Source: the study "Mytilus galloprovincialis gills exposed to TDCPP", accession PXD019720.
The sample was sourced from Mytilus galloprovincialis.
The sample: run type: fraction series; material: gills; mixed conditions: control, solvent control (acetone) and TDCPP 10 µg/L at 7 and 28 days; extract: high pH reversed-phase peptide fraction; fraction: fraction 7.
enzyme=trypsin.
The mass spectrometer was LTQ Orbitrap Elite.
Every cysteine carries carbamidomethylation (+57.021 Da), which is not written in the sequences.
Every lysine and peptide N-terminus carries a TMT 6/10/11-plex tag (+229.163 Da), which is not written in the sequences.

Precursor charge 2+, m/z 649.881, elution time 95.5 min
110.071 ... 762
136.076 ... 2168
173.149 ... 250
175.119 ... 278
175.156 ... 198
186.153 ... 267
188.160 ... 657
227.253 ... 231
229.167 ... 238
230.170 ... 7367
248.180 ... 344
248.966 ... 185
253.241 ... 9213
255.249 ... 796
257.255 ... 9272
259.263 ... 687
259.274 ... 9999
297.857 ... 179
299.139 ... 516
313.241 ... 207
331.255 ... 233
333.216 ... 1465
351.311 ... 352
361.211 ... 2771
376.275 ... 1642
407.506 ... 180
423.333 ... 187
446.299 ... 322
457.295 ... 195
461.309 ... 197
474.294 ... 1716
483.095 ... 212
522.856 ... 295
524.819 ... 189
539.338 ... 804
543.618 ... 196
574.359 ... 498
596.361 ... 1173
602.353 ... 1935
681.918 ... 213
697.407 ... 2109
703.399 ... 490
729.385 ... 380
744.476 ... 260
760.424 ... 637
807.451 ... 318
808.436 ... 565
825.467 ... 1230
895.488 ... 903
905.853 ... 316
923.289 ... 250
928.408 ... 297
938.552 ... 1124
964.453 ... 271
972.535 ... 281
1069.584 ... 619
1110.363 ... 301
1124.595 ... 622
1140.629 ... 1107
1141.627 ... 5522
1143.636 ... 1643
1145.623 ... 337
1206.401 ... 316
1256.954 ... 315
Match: MLQTGYK, probability 99%
Modifications: only the fixed ones | Monoisotopic mass: 1297.7470 Da | Matched intensity: 36% | Bonds covered: 6 of 6 | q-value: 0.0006 | Protein match: Adenylate/nucleoside-diphosphate kinase (MGAL_10B006334, A0A8B6FU46) | Protein positions: 798-804 | Taxon: Mytilus galloprovincialis | Observed mass: 1297.747 Da | Order not fixed by the main ion series: none
Peak annotations:
136.076	imm(Y)
230.170	cleaved tag
333.216	a1
361.211	b1
376.275	y1
446.299	a2
474.294	b2
539.338	y2
574.359	a3
596.361	y3
602.353	b3
697.407	y4
703.399	b4
760.424	b5
807.451	y5-H2O
808.436	y5-NH3
825.467	y5
938.552	y6